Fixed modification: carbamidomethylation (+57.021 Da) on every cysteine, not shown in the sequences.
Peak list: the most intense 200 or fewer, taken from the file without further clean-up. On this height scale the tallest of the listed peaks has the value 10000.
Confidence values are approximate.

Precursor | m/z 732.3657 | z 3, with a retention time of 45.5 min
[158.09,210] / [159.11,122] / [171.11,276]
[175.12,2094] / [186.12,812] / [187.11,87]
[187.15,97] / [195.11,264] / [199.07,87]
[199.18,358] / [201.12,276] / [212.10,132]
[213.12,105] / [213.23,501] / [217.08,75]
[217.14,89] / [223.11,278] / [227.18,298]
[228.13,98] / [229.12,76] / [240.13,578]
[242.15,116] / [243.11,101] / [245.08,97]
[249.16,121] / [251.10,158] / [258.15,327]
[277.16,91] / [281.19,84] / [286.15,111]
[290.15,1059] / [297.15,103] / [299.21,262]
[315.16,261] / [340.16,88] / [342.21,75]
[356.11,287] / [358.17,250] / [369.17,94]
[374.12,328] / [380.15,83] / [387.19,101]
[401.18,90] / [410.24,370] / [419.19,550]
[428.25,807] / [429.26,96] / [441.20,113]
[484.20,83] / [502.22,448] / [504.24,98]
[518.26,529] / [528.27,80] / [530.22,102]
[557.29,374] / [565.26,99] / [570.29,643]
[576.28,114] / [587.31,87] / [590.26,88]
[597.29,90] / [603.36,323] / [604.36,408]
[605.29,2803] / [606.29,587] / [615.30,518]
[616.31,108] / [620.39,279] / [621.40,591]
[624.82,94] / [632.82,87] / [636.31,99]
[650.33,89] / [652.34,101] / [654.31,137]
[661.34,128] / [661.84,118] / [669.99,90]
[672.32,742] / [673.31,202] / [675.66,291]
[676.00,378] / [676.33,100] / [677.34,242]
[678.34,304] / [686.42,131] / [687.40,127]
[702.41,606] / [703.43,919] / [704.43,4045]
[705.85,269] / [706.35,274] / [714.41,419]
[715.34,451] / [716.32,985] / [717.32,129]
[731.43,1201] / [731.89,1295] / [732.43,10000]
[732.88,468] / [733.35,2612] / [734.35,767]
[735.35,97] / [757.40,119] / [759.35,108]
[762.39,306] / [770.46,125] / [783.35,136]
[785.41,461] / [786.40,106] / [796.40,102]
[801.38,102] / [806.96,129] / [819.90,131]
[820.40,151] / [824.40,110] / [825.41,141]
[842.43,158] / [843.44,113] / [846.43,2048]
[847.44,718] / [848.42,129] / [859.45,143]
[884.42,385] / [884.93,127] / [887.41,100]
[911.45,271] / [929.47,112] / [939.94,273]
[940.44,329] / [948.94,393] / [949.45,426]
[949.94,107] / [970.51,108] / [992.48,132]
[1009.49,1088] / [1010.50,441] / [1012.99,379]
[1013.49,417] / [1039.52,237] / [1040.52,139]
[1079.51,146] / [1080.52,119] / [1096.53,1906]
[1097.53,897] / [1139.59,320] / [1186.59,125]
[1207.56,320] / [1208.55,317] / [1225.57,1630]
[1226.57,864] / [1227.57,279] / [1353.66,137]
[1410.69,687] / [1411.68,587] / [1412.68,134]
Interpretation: GIKEEDIGKESYLQSVEDR
Confidence: confident
Chemical formula: C93H151N25O36 | Mass error: -0.0 ppm | Share of listed intensity explained: 50% | Cleavages seen: 16 of 18 | Source protein: Succinate dehydrogenase [ubiquinone] iron-sulfur subunit, mitochondrial (DPMN_124049, A0A9D4JRV0) | Organism: Dreissena polymorpha | Precursor neutral mass: 2194.075 Da | Residues the ladder does not order: G1-I2, L13-Q14
Labelled peaks:
- 175.12: y1
- 290.15: y2
- 419.19: y3
- 518.26: y4
- 605.29: y5
- 846.43: y7
- 1009.49: y8
- 1096.53: y9
- 1225.57: y10
- 1353.66: y11
- 677.34: y11^2
- 1410.69: y12
- 705.85: y12^2
- 762.39: y13^2
- 819.90: y14^2
- 884.42: y15^2
- 948.94: y16^2
- 1012.99: y17^2
- 675.66: y17^3
- 171.11: b2
- 299.21: b3
- 428.25: b4
- 557.29: b5
- 672.32: b6
- 842.43: b8
- 970.51: b9
- 1186.59: b11
- 158.09: y1-NH3
- 401.18: y3-H2O
- 715.34: y6-H2O
- 716.32: y6-NH3
- 358.17: y6-H2O^2
- 1079.51: y9-NH3
- 1207.56: y10-H2O
- 939.94: y16-H2O^2
- 281.19: b3-H2O
- 410.24: b4-H2O
- 654.31: b6-H2O
- 824.40: b8-H2O
- 159.11: int SV-CO
- 186.12: int GK
- 187.11: int SV
- 199.07: int ES-H2O
- 201.12: int DI-CO
- 217.08: int ES
- 223.11: int SY-CO
- 229.12: int DI
- 240.13: int KE-H2O
- 242.15: int LQ
- 245.08: int ED
- 249.16: int YL-CO
- 251.10: int SY
- 258.15: int KE
- 277.16: int YL
- 297.15: int GKE-H2O
- 315.16: int GKE
- 356.11: int EED-H2O
- 374.12: int EED
- 380.15: int ESY
- 387.19: int KEE
- 429.26: b4 iso1
- 606.29: y5 iso1
- 676.00: y17^3 iso1
- 706.35: y12^2 iso1
- 820.40: y14^2 iso1
- 843.44: b8 iso1
- 847.44: y7 iso1
- 940.44: y16-H2O^2 iso1
- 949.45: y16^2 iso1
- 949.94: y16^2 iso2
- 1010.50: y8 iso1
- 1013.49: y17^2 iso1
- 1080.52: y9-NH3 iso1
- 1097.53: y9 iso1
- 1226.57: y10 iso1
- 1227.57: y10 iso2
- 1411.68: y12 iso1
- 1412.68: y12 iso2

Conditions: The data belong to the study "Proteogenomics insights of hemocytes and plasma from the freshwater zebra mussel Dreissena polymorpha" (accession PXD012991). The sample was taken from Dreissena polymorpha. enzyme=trypsin. Spectra were acquired on Q Exactive.